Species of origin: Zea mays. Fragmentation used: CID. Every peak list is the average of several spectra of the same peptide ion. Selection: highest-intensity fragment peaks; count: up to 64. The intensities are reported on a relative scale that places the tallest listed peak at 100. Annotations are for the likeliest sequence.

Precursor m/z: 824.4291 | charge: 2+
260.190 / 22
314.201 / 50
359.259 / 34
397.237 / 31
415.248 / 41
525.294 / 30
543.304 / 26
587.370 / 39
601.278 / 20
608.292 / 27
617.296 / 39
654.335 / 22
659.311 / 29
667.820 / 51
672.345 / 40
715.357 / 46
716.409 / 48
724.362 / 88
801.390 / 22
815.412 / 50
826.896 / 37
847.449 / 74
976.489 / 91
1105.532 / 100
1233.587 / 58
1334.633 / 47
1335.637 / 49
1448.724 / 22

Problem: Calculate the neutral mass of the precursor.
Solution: 1646.844 Da; that is (m/z − 1.00728) times 2.

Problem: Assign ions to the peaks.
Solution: 260.190 y2, 359.259 y3, 587.370 y5, 716.409 y6, 847.449 y7, 976.489 y8, 1105.532 y9, 1233.587 y10, 617.296 y10++, 1334.633 y11, 667.820 y11++, 724.362 y12++, 314.201 b3, 415.248 b4, 543.304 b5, 672.345 b6, 801.390 b7, 608.292 y10-H2O++, 659.311 y11-NH3++, 715.357 y12-H2O++, 397.237 b4-H2O, 525.294 b5-H2O, 654.335 b6-H2O, 815.412 p-H2O++, 1335.637 y11 isotope

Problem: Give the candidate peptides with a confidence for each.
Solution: TVLTQEEMEEVVLK
Est. probability: 0.99
Could also be: -

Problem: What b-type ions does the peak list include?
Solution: b3, b4, b5, b6 and b7.

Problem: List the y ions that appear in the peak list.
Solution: y2, y3, y5, y6, y7, y8, y9, y10, y11 and y12.